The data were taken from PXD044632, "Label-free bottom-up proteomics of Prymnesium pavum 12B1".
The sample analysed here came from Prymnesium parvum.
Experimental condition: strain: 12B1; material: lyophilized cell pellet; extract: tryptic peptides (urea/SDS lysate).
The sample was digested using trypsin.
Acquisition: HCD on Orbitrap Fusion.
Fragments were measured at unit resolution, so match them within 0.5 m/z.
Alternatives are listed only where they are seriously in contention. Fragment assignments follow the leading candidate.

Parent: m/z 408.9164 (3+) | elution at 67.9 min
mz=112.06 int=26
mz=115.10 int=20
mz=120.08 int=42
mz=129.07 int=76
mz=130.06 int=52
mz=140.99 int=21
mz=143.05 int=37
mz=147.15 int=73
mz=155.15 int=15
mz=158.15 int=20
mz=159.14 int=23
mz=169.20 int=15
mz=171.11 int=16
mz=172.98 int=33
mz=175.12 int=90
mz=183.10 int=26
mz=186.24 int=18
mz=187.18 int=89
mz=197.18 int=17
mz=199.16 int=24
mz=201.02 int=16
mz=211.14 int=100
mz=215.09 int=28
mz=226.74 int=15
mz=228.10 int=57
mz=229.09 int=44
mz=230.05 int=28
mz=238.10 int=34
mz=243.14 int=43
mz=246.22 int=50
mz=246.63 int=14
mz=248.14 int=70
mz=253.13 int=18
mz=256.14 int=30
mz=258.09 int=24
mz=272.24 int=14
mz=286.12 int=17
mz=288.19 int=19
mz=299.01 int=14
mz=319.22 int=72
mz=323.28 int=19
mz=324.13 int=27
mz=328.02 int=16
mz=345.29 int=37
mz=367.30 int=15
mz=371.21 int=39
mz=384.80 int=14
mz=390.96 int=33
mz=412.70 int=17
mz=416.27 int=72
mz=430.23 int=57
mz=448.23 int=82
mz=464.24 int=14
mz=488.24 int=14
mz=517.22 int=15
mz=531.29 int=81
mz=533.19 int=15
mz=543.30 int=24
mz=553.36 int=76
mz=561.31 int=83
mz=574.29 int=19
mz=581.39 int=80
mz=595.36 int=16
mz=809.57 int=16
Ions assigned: 175.12 is y1 | 246.22 is y2 | 345.29 is y3 | 416.27 is y4 | 531.29 is y5 | 215.09 is b2 | 371.21 is b3 | 186.24 is b3++ | 581.39 is b5 | 809.57 is b7 | 228.10 is y2-H2O | 197.18 is b2-H2O | 187.18 is a2
Shortlist:
1. TLRPLLDAVAR, almost certain
Modifications: none; Chemical formula: C54H97N17O15; Explained intensity: 29%; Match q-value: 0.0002; Protein match: Uncharacterized protein (AB1Y20_012899, A0AB34IMS1); Protein positions: 294-304; Neutral mass: 1223.727 Da